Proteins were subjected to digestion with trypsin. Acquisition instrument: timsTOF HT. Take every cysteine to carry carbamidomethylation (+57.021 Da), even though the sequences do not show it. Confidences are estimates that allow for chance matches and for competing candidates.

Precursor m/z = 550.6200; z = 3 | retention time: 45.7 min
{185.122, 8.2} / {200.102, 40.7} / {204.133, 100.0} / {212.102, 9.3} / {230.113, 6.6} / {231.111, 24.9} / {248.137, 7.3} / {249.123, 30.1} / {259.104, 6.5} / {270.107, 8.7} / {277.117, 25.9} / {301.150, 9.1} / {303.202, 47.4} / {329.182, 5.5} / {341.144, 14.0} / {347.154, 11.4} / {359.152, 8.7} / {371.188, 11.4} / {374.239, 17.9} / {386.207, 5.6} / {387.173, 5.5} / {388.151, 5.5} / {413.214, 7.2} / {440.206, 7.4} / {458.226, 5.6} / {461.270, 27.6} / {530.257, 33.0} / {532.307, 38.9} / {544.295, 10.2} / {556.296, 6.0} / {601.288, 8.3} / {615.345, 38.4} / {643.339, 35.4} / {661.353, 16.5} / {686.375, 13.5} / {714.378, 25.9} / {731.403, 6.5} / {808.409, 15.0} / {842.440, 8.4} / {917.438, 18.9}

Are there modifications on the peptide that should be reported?
No modifications to list.

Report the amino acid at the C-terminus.
K, lysine.

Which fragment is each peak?
204.133 is y2 +GK; 303.202 is y3 +V; 374.239 is y4 +A; 461.270 is y5 +S; 532.307 is y6 +A; 661.353 is y7 +E; 808.409 is y8 +F; 230.113 is b5^2+; 530.257 is b6 +A; 643.339 is b7 +I; 714.378 is b8 +A; 842.440 is b9 +Q; 615.345 is a7; 200.102 is int. AQ; 249.123 is int. FE-28; 277.117 is int. FE; 301.150 is int. GKD; 329.182 is int. ASAV; 359.152 is int. EASA; 371.188 is int. DAIA

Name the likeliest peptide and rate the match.
ASGKDAIAQFEASAVGK (near certain)

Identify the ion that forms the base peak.
m/z 204.133 is y2: the last 2 residues (GK), charge 1+.

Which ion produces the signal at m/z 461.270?
The peak at m/z 461.270 is y5: the last 5 residues (SAVGK), charge 1+.

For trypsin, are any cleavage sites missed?
The chain stayed uncut after K4, which makes 1.